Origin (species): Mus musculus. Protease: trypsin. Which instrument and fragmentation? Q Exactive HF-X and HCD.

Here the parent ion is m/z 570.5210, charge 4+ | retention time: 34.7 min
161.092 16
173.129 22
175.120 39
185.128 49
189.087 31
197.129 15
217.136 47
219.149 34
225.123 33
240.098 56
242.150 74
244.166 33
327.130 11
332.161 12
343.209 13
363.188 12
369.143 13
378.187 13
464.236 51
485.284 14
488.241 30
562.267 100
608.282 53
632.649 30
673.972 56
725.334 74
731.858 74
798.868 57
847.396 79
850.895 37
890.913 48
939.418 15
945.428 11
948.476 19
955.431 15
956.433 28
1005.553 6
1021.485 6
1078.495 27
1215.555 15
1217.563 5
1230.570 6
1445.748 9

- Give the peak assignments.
  363.188  y3+
464.236  y4+
1021.485  y9+
1078.495  y10+
1215.555  y11+
608.282  y11++
725.334  y13++
798.868  y14++
847.396  y15++
890.913  y16++
955.431  y17++
242.150  b2+
850.895  b15++
225.123  b2-NH3+
161.092  int TS-CO
189.087  int TS
332.161  int SPF

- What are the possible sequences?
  {"LQQESPFSFHGNKAEDTSEK": 0.99}

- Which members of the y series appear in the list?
  y3, y4, y9, y10, y11, y13, y14, y15, y16 and y17.

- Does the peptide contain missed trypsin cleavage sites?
  Yes, 1: after K13.

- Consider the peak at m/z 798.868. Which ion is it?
  m/z 798.868 is due to y14++, that is, the last 14 residues (FSFHGNKAEDTSEK), charge 2+.

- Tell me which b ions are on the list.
  b2 and b15.